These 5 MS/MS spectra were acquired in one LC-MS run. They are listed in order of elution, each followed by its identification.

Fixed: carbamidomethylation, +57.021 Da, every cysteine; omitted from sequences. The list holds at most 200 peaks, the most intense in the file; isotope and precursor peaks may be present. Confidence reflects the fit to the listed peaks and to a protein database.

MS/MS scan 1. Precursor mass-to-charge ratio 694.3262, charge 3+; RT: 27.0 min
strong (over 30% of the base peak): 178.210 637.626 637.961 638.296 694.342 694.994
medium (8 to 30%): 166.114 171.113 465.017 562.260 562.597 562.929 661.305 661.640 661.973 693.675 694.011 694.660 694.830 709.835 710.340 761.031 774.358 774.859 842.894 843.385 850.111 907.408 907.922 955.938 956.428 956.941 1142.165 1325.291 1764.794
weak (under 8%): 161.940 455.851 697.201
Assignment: VAPEHEGHYVCEVQDRR (prob. 90%)
Calculated mass: 2079.9545 Da
Share of listed intensity explained: 47%
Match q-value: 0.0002
Protein: Vascular endothelial growth factor receptor 3 (FLT4, F6YJD2)
Neutral mass: 2079.957 Da
Interpreted peaks: y2++ (166.11) | b2 (171.11) | y15+++ (637.63) | y15+++ iso1 (637.96) | y15+++ iso2 (638.30) | y16+++ (661.31) | y16+++ iso1 (661.64) | y16+++ iso2 (661.97) | y11++ (709.84) | y11++ iso1 (710.34) | y12++ (774.36) | y12++ iso1 (774.86) | y13++ (842.89) | y14++ (907.41) | y15++ (955.94)

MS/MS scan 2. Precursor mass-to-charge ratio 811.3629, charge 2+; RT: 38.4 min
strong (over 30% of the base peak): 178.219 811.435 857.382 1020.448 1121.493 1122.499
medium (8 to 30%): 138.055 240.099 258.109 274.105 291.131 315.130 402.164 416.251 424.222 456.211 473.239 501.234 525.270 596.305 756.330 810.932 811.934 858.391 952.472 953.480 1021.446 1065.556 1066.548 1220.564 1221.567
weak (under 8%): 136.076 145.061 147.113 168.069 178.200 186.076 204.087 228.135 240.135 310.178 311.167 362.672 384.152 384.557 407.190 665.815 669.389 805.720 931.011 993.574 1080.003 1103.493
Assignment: SGEQVTYTCATNYK (prob. 99%)
Calculated mass: 1620.7090 Da
Share of listed intensity explained: 64%
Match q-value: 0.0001
Neutral mass: 1620.711 Da
Interpreted peaks: immonium Y (136.08) | b2 (145.06) | y1 (147.11) | int. QV (228.14) | int. EQ-H2O (240.10) | int. EQ (258.11) | b3 (274.11) | y2 (310.18) | int. GEQ (315.13) | b4-H2O (384.15) | b4 (402.16) | y3-NH3 (407.19) | y3 (424.22) | a5 (473.24) | b5 (501.23) | y4 (525.27) | y5 (596.31) | y11-H2O++ (665.82) | y6 (756.33) | y7 (857.38) | y7 iso1 (858.39) | y8 (1020.45) | y8 iso1 (1021.45) | y9-H2O (1103.49) | y9 (1121.49) | y9 iso1 (1122.50) | y10 (1220.56) | y10 iso1 (1221.57)

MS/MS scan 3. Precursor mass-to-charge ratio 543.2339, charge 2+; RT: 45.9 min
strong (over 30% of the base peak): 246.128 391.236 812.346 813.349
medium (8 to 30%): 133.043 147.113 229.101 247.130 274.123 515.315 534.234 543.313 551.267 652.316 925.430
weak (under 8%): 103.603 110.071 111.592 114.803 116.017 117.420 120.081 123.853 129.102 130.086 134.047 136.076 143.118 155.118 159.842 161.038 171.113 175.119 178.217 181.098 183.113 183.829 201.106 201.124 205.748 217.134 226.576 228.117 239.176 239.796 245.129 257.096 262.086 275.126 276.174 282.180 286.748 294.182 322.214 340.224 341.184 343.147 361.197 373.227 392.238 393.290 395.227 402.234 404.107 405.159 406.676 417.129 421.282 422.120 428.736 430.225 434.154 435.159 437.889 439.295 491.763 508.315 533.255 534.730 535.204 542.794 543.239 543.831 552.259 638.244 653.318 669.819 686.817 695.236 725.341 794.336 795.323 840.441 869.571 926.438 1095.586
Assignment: CLCTCPFK (prob. 99%)
Calculated mass: 1084.4504 Da
Share of listed intensity explained: 73%
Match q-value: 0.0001
Protein: Complement component C9 (C9, F7GRY2)
Neutral mass: 1084.453 Da
Interpreted peaks: immonium F (120.08) | y1-H2O (129.10) | y1-NH3 (130.09) | a1 (133.04) | a1 iso1 (134.05) | y1 (147.11) | int. PF-CO (217.13) | int. PF (245.13) | a2 (246.13) | a2 iso1 (247.13) | int. CT (262.09) | b2 (274.12) | b2 iso1 (275.13) | y2-H2O (276.17) | y2 (294.18) | y3-H2O (373.23) | y3 (391.24) | y3 iso1 (392.24) | int. CTC-H2O (404.11) | int. CPF (405.16) | y6++ (406.68) | int. CTC (422.12) | b3 (434.15) | b3 iso1 (435.16) | y4-H2O (533.26) | precursor-H2O++ (534.23) | b4 (535.20) | y4 (551.27) | y5 (652.32) | y5 iso1 (653.32) | b5 (695.24) | y6-H2O (794.34) | y6-NH3 (795.32) | y6 (812.35) | y6 iso1 (813.35) | y7 (925.43) | y7 iso1 (926.44)

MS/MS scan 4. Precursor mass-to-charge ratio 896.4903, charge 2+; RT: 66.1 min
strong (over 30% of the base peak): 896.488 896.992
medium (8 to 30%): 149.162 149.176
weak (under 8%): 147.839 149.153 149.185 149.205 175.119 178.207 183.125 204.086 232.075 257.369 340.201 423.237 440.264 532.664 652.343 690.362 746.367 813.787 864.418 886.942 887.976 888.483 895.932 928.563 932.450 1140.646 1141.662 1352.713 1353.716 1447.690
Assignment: GVAMHRPDVYLLPPAR (prob. 90%)
Calculated mass: 1790.9614 Da
Share of listed intensity explained: 74%
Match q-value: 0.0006
Neutral mass: 1790.966 Da
Interpreted peaks: y1 (175.12) | y4-NH3 (423.24) | y4 (440.26) | b6 (652.34) | b8 (864.42) | precursor-NH3++ (887.98) | precursor-NH3++ iso1 (888.48) | precursor++ (896.49) | precursor++ iso1 (896.99) | y8 (928.56) | y10 (1140.65) | b12 (1352.71) | b12 iso1 (1353.72)

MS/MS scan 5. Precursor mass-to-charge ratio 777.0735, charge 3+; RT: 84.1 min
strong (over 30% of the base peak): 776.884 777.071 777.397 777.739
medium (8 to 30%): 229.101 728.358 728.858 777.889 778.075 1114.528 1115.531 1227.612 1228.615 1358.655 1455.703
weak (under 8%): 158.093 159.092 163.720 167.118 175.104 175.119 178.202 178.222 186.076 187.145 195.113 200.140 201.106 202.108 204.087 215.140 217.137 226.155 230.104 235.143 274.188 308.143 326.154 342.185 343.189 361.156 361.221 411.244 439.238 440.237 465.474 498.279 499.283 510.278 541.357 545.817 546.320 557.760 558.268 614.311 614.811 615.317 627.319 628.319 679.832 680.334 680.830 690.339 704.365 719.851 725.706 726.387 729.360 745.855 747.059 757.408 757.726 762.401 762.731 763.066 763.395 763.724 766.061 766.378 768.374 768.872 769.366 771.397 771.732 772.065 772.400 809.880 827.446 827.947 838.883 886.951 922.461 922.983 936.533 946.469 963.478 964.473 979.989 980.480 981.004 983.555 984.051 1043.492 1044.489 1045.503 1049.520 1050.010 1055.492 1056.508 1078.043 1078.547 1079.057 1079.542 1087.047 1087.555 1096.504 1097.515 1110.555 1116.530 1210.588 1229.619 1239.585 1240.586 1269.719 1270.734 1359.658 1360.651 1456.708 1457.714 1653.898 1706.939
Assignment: TIRDAFCVFEHNQGLPLRR (prob. 99%)
Calculated mass: 2328.1910 Da
Share of listed intensity explained: 20%
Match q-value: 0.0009
Neutral mass: 2328.199 Da
Interpreted peaks: y1-NH3 (158.09) | y1 (175.12) | a2 (187.15) | b2 (215.14) | y4 (541.36) | y9++ (545.82) | y9++ iso1 (546.32) | b11-H2O++ (679.83) | b11-H2O++ iso1 (680.33) | b11-H2O++ iso2 (680.83) | b6 (704.37) | b12++ (745.86) | precursor-NH3+++ (771.40) | precursor-NH3+++ iso1 (771.73) | precursor-NH3+++ iso2 (772.07) | precursor-NH3+++ iso3 (772.40) | precursor+++ (777.07) | b13++ (809.88) | y14++ (886.95) | y15++ (922.46) | y8-NH3 (936.53) | b8 (963.48) | b8 iso1 (964.47) | y16++ (979.99) | y17-NH3++ (1049.52) | b18++ (1078.04) | b18++ iso1 (1078.55) | b18++ iso2 (1079.06) | b9 (1110.56) | b10 (1239.59) | b10 iso1 (1240.59) | b11-H2O (1358.66) | b11-H2O iso1 (1359.66) | b11-H2O iso2 (1360.65)

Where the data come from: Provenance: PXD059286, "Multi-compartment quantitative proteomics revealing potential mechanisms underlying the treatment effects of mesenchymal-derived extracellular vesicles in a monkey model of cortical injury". The sample was sourced from Macaca mulatta. Aged female rhesus monkeys received a cortical injury to the hand area of primary motor cortex and were given intravenous vehicle (PBS) or mesenchymal stromal cell-derived extracellular vesicles; brain tissue, CSF and plasma proteomes were profiled over time. These runs are depleted plasma collected 14 days after injury, before the second infusion, from six monkeys. Conditions of this sample: material: depleted plasma; health: cortical injury of primary motor cortex; time: 14 days after injury (before second infusion). enzyme=trypsin. The peptide ions were fragmented by HCD; the mass spectrometer was Orbitrap Fusion Lumos.